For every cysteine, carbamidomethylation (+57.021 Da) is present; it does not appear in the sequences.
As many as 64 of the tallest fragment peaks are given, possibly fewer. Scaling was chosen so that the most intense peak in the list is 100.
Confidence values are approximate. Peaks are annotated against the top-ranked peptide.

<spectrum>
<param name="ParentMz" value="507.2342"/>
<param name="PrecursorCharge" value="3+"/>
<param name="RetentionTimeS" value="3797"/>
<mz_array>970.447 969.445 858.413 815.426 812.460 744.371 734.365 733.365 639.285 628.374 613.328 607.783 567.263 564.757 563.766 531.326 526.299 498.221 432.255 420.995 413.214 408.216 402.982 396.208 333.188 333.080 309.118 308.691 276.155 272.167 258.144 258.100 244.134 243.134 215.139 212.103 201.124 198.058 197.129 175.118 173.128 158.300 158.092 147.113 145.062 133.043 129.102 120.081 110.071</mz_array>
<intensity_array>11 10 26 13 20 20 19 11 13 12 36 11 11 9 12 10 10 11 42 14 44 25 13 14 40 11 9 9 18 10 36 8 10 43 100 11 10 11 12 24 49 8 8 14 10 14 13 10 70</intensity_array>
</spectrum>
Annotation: 147.113 is y(1) | 276.155 is y(2) | 413.214 is y(3) | 526.299 is y(4) | 613.328 is y(5) | 744.371 is y(6) | 858.413 is y(7) | 567.263 is y(9)(2+) | 639.285 is y(11)(2+) | 243.134 is b(2) | 129.102 is y(1)-H2O | 258.144 is y(2)-H2O | 969.445 is y(8)-NH3 | 215.139 is a(2) | 145.062 is int(SG) | 173.128 is int(SI-CO) | 201.124 is int(SI) | 110.071 is Imm-H | 970.447 is y(8)-NH3 isotope
Likeliest peptide: LESGM[Oxidation]QNMSIHT[Formyl]K, probability 90%
Modifications: oxidation on M5 and formylation on T12 | Molecular formula: C61H102N18O23S2 | Matched intensity: 56% | Cleavages seen: 9 of 12 | Organism: Homo sapiens | Order not shown by the fragments: L1-E2, S3-G4, M5-Q6

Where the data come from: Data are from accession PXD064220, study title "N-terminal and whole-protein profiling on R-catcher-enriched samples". The sample originates from Homo sapiens. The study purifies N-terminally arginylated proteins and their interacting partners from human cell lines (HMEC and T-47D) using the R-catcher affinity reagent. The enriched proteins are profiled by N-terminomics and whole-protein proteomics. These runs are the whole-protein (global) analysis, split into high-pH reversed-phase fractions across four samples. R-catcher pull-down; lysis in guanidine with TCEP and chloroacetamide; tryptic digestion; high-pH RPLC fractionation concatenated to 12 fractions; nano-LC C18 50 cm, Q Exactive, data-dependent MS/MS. Recorded for this sample: material: cell line lysate, R-catcher-enriched proteins; treatment: R-catcher pull-down (N-terminal arginylation binder); extract: whole-protein tryptic digest, high-pH RPLC fractionated; fraction: high-pH fraction 12. Enzyme: trypsin. Recorded with HCD fragmentation (instrument: Q Exactive).